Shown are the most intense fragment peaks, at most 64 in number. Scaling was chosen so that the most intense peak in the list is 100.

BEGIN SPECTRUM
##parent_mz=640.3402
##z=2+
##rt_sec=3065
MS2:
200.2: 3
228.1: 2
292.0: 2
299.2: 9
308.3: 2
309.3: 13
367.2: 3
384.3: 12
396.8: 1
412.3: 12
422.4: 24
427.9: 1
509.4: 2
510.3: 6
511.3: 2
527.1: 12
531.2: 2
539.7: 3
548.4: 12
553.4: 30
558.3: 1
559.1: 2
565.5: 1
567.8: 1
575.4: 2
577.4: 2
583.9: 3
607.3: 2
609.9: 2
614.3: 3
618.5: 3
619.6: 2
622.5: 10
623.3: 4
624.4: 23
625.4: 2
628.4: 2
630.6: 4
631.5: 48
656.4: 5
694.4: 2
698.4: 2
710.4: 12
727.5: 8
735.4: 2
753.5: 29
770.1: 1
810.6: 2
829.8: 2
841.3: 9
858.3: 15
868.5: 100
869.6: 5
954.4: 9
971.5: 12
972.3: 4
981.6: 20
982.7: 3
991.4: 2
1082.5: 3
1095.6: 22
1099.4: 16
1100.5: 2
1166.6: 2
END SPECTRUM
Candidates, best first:
1) LANIDEAMLQR[Label:13C(6)], probability 0.99
Mods: a heavy SILAC label on R11; Elemental formula: C47[13C]6H92N16O18S; Theoretical neutral mass: 1278.6698 Da; Mass error: -3.0 ppm; Share of listed intensity explained: 86%; Bond coverage: 10 of 10; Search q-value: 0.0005; Taxon: Mus musculus; Order taken from the database: none
Peak annotations: 309.3: y2; 422.4: y3; 553.4: y4; 624.4: y5; 753.5: y6; 868.5: y7; 981.6: y8; 1095.6: y9; 548.4: y9(2+); 583.9: y10(2+); 299.2: b3; 412.3: b4; 527.1: b5; 656.4: b6; 727.5: b7; 858.3: b8; 971.5: b9; 1099.4: b10; 510.3: b5-NH3; 710.4: b7-NH3; 841.3: b8-NH3; 954.4: b9-NH3; 1082.5: b10-NH3; 384.3: a4; 628.4: a6; 631.5: p-H2O(2+); 511.3: b5-NH3+i; 625.4: y5+i; 869.6: y7+i; 972.3: b9+i; 982.7: y8+i; 1100.5: b10+i

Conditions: The sample is from Mus musculus. The digest was prepared with trypsin. Recorded on LTQ Orbitrap. MS2 resolution: low (0.5 m/z tolerance).